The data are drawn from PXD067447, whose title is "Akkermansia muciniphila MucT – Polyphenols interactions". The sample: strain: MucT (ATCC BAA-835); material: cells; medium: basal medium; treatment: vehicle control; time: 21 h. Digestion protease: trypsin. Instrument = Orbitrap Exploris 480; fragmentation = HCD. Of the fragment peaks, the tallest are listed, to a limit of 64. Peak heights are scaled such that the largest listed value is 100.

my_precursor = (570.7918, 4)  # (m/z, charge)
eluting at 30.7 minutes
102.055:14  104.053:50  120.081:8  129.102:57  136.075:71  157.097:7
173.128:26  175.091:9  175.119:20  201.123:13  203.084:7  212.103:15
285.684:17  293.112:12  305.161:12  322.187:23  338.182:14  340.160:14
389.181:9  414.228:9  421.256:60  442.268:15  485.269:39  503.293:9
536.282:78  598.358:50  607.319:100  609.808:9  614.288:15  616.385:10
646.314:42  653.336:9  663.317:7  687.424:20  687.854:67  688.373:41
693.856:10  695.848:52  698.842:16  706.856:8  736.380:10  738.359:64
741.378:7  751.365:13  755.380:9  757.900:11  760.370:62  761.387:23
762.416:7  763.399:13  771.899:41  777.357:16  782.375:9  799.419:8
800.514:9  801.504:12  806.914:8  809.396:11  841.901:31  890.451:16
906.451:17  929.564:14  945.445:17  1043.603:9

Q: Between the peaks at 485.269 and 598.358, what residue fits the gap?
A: The difference is 113.089, which corresponds to leucine or isoleucine (L/I), residue mass 113.084.

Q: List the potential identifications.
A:
1. GVKEAIYEVNRDPAMADVFR 99%

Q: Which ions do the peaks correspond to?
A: 607.319 [y5] | 536.282 [y4] | 136.075 [immonium Y] | 687.854 [b12^2+] | 738.359 [y6] | 760.370 [y13^2+] | 421.256 [y3] | 129.102 [a2] | 695.848 [y12^2+] | 598.358 [b6] | 104.053 [immonium M] | 646.314 [y11^2+] | 771.899 [b14^2+] | 485.269 [b5] | 841.901 [y14^2+] | 322.187 [y2] | 175.119 [y1] | 906.451 [y8] | 442.268 [int KEAI] | 102.055 [immonium E] | 751.365 [y13-H2O^2+] | 305.161 [y2-NH3] | 293.112 [int YE] | 809.396 [y7] | 736.380 [b13^2+] | 175.091 [int AM-CO] | 120.081 [immonium F] | 157.097 [b2] | 203.084 [int AM]